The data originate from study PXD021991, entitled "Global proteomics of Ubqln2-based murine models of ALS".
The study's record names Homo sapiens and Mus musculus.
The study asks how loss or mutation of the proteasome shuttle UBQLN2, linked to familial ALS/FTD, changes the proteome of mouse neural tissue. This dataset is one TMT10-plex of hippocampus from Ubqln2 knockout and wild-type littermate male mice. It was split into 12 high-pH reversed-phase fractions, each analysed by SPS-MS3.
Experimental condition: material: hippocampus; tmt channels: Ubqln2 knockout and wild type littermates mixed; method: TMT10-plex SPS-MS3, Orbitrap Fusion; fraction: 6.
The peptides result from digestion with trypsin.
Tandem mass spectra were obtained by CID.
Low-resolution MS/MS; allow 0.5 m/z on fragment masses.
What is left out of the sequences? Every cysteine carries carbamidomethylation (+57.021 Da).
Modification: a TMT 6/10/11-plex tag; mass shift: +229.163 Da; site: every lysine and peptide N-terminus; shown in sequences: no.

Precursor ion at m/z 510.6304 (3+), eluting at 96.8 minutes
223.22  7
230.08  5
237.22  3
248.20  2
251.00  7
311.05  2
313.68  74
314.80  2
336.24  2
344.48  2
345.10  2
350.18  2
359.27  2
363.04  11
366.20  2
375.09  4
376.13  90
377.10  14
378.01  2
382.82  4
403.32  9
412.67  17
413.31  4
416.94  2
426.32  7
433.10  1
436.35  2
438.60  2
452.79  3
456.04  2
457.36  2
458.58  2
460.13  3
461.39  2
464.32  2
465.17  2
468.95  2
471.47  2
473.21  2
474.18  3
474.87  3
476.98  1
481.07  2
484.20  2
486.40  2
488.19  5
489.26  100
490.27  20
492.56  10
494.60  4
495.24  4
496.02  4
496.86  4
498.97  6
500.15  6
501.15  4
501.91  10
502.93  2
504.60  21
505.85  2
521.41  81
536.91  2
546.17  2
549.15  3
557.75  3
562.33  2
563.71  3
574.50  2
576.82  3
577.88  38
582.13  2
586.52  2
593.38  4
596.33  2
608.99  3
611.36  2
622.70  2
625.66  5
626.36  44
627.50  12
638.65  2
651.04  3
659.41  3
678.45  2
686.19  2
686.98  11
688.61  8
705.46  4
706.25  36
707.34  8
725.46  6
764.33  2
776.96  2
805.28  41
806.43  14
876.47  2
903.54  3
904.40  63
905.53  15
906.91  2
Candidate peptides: {"DMTEVVHIK": "99%"}
Modifications: only the fixed ones
Monoisotopic mass: 1528.8689 Da
Explained intensity: 75%
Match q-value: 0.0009
Order not shown by the fragments: M2-E4
Identified fragments: y3^2 313.68 | b1 345.10 | y4^2 363.04 | y1 376.13 | y1+i 377.10 | b5^2 403.32 | y5^2 412.67 | y2 489.26 | y2+i 490.27 | parent-18^3 504.60 | b7^2 521.41 | b8^2 577.88 | y8^2 593.38 | y3 626.36 | y3+i 627.50 | b4 706.25 | b4+i 707.34 | y4 725.46 | b5 805.28 | b5+i 806.43 | b6 904.40 | b6+i 905.53